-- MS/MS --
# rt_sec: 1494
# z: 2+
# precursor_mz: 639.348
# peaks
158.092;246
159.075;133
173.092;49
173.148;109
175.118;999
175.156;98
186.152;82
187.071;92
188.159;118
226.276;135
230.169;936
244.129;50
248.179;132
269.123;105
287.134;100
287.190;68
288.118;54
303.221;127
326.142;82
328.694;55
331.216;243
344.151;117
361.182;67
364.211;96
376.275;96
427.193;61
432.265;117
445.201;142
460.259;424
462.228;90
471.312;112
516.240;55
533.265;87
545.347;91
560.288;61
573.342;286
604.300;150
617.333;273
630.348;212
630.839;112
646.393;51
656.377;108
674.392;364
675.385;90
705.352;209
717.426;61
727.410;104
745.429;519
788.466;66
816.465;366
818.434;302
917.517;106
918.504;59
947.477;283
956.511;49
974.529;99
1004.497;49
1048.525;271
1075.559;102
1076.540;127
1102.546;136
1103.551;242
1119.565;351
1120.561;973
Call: [TMT6plex]-TELTAATGER (99%)
Elemental formula: C50[13C]4H93N14[15N]O20; Intensity explained: 65%; Organism: Homo sapiens; Order not fixed by the main ion series: none
Fragment matches: {"175.118": "y_1", "230.169": "tag ion", "745.429": "b_5", "460.259": "b_2", "816.465": "b_6", "674.392": "b_4", "818.434": "y_8", "573.342": "b_3", "947.477": "y_9", "158.092": "y_1-NH3", "331.216": "b_1", "630.348": "p-H2O++", "705.352": "y_7", "604.300": "y_6", "445.201": "y_4-NH3", "159.075": "internal TG", "303.221": "a_1", "344.151": "y_3-NH3", "432.265": "a_2", "630.839": "p-NH3++", "656.377": "b_4-H2O", "917.517": "b_7", "727.410": "b_5-H2O", "287.134": "y_2-NH3", "974.529": "b_8", "187.071": "internal GE", "545.347": "a_3", "462.228": "y_4", "533.265": "y_5", "361.182": "y_3", "788.466": "a_6", "516.240": "y_5-NH3", "288.118": "internal TGE", "646.393": "a_4", "244.129": "internal TAA", "173.092": "internal TA", "956.511": "b_8-H2O"}

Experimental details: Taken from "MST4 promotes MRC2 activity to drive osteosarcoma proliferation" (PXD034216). Organism: Homo sapiens. Recorded for this sample: strain: SaOS-2; material: osteosarcoma cells; tmt mix: MST4 overexpression and empty vector control, three replicates each. Digested with trypsin. Instrument and fragmentation method: Orbitrap Fusion, HCD.